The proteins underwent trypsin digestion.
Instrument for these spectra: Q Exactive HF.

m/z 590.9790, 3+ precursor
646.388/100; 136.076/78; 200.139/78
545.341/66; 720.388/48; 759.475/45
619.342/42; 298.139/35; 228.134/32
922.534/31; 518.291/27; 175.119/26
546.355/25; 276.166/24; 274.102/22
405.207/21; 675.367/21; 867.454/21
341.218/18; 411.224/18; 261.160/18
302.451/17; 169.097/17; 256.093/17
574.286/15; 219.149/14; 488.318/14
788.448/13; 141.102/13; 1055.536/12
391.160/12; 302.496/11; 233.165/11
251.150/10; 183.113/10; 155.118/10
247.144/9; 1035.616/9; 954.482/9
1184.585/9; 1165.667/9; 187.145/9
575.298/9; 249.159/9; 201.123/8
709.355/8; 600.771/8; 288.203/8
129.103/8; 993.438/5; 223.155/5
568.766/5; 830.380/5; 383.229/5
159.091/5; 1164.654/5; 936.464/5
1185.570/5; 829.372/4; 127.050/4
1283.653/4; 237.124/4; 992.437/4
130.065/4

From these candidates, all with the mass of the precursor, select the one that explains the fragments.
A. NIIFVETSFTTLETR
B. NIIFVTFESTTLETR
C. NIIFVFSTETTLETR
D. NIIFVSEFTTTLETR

Final answer: A, NIIFVETSFTTLETR. Per candidate, the matched b and y ions number 13 for A, 11 for B, 10 for C and 11 for D.

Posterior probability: 99%
Interpreted peaks:
  175.119 y1
  200.139 a2
  228.134 b2
  276.166 y2
  341.218 b3
  405.207 y3
  518.291 y4
  619.342 y5
  720.388 y6
  867.454 y7
  954.482 y8
  1055.536 y9
  1184.585 y10
  1283.653 y11